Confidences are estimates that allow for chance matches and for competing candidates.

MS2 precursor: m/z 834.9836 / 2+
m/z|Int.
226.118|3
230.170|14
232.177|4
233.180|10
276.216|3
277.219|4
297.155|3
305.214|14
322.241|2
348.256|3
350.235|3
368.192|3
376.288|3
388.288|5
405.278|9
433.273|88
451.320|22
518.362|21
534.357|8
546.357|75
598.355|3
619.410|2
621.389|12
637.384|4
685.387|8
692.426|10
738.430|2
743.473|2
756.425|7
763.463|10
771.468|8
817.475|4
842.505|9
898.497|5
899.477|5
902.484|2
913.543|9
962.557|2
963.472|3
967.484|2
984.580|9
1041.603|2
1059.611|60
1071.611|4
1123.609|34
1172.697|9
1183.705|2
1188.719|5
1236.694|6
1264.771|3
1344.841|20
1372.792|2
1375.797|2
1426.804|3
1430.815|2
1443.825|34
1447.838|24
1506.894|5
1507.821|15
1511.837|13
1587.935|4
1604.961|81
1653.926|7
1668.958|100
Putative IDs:
- (+304.21)-QIPQAAASM(+15.99)K(+304.21) (confidence 99%)
Modified residues: a TMTpro tag on the N-terminus, oxidation on M9 and a TMTpro tag on K10 | Elemental formula: C60[13C]14H127N15[15N]4O21S | Monoisotopic mass: 1667.9526 Da | Share of listed intensity explained: 64% | Bonds covered: 8 of 9 | Source protein: D-3-phosphoglycerate dehydrogenase (PHGDH, A0A9F2QC67) | Organism: Python bivittatus | Order not shown by the fragments: P3-Q4
Marked peaks:
  451.32 y1+
  598.36 y2+
  685.39 y3+
  756.43 y4+
  898.50 y6+
  1123.61 y8+
  1236.69 y9+
  433.27 b1+
  546.36 b2+
  771.47 b4+
  842.51 b5+
  913.54 b6+
  984.58 b7+
  1071.61 b8+
  534.36 y2-CH4SO+
  621.39 y3-CH4SO+
  692.43 y4-CH4SO+
  763.46 y5-CH4SO+
  962.56 y7-CH4SO+
  1059.61 y8-CH4SO+
  1172.70 y9-CH4SO+
  405.28 a1+
  518.36 a2+
  743.47 a4+
  1668.96 p+
  297.16 int(PQA)
  368.19 int(PQAA)
  305.21 cleaved tag

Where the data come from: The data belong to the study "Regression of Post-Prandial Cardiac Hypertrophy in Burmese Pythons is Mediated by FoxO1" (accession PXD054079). The analysed material came from Python bivittatus. Experimental condition: material: heart ventricle tissue; mixed: pooled feeding timepoints (TMT multiplex). Protein cleavage by trypsin. The data come from Q Exactive HF-X. Note that fragments of known charge are reported as if singly charged.